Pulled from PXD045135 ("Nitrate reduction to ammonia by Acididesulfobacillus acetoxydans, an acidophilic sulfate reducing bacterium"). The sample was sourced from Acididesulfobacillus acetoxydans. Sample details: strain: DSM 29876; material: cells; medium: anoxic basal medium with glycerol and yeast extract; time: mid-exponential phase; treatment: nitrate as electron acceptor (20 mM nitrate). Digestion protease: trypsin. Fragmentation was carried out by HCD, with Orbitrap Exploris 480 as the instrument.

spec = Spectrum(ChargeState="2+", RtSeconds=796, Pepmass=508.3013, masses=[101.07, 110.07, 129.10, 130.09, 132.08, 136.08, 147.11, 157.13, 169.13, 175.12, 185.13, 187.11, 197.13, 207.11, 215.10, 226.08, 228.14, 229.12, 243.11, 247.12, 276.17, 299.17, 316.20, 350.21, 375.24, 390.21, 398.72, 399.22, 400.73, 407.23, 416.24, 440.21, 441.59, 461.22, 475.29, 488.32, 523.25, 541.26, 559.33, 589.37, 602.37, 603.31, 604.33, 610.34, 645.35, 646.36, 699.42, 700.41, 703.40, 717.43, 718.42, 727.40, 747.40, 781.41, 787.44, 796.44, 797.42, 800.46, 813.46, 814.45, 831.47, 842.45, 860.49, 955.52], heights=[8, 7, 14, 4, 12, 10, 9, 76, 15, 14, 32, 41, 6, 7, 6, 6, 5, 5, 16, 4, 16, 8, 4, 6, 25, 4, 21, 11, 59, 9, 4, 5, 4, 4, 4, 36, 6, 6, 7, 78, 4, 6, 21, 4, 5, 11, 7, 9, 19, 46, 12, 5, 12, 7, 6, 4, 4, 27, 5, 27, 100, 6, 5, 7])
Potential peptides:
#1 ALNQTLVTR - 0.99
Elemental formula: C43H78N14O14 | Theoretical neutral mass: 1014.5822 Da | Precursor error: +5.8 ppm | Explained intensity: 54% | Bonds covered: 7 of 8 | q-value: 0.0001 | Source protein: Methyl-accepting chemotaxis (MCP) signaling domain protein (DEACI_0302, A0A8S0X739) | Position in protein: 413-421 | Organism: Acididesulfobacillus acetoxydans | Order taken from the database: A1-L2
Peak labels:
831.47	y(7)
589.37	y(5)
157.13	a(2)
717.43	y(6)
488.32	y(4)
185.13	b(2)
814.45	y(7)-NH3
375.24	y(3)
243.11	internal-NQ
276.17	y(2)
175.12	y(1)
700.41	y(6)-NH3
407.23	y(7)-H2O(2+)
101.07	immonium Q
299.17	b(3)
699.42	y(6)-H2O
350.21	y(6)-H2O(2+)
813.46	y(7)-H2O
228.14	internal-LN
416.24	y(7)(2+)